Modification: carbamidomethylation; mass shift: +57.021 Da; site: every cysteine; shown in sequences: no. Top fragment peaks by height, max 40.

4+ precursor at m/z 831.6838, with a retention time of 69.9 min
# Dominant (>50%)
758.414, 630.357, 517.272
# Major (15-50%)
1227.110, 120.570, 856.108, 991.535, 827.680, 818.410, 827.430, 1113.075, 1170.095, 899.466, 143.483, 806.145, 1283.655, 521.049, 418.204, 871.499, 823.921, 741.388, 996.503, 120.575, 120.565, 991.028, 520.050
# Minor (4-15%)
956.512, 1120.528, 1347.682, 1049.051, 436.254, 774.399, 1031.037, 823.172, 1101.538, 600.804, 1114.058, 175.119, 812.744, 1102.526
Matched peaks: nothing assigned
Proposed sequence: not identified
Neutral mass: 3322.706 Da

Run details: The sample was sourced from Caenorhabditis elegans. Experimental condition: treatment: BS3 cross-linking; dose: 0.5 mM BS3; extract: in-gel trypsin digest of cross-linked bands. Cleavage enzyme: trypsin. Tandem mass spectra were obtained on Orbitrap Ascend.